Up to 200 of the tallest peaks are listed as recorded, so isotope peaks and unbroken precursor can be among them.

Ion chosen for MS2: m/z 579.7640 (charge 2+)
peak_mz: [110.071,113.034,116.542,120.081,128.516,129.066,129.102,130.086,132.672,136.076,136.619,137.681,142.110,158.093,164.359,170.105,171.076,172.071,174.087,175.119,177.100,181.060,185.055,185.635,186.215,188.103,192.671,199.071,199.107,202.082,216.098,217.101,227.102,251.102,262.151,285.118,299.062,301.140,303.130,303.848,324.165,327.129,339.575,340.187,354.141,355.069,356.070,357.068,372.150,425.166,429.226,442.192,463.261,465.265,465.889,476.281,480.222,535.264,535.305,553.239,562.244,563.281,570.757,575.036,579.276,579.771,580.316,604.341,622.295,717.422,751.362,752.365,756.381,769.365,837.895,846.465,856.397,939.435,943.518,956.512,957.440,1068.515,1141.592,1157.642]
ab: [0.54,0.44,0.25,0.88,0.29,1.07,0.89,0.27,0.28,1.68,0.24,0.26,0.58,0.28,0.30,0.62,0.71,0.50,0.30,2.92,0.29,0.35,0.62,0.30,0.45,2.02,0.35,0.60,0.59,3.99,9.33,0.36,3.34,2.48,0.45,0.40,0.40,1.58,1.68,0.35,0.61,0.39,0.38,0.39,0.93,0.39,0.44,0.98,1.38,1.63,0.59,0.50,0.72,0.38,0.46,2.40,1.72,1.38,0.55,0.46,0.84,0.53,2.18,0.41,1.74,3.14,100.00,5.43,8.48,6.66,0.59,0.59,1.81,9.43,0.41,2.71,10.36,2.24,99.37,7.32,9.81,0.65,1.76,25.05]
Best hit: SNTSFSC(cam)ISR [0.99]
Modifications: carbamidomethylation on C7 | Calculated mass: 1157.5135 Da | Precursor mass error: -0.1 ppm | Intensity explained: 16% | Bonds covered: 7 of 9 | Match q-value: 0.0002 | Protein: Keratin, type II cytoskeletal 2 epidermal (Krt2, Q3TTY5) | Position in protein: 38-47 | Protein's organism: Mus musculus | Precursor neutral mass: 1157.513 Da | Residues the ladder does not order: S1-N2, C7-I8
Annotated peaks:
120.081 Imm-F
158.093 y1-NH3
174.087 a2
175.119 y1
185.055 b2-NH3
202.082 b2
262.151 y2
285.118 b3-H2O
303.130 b3
372.150 b4-H2O
535.264 y4
570.757 p-H2O²⁺
622.295 y5
751.362 y6-H2O
769.365 y6
856.397 y7
939.435 y8-H2O
957.440 y8

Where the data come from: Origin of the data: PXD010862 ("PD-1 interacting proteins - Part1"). The sample under study is from Mus musculus. The study identifies proteins interacting with the coinhibitory receptor PD-1 in primary mouse CD4+ effector T cells by affinity purification of endogenously Twin-Strep-tagged PD-1 followed by mass spectrometry. Cells from PD-1-OST knock-in mice and from wild-type control mice were left unstimulated or treated with pervanadate for 2, 5 or 15 min, in three independent biological replicates. Experimental condition: material: CD4+ effector T cells; extract: Strep-Tactin affinity purification of PD-1 complexes. Peptides were produced with trypsin as the protease. For these measurements the instrument was Orbitrap Fusion Lumos. These are deconvoluted peaks, so an ion of higher charge, the precursor included, can appear at its 1+ m/z.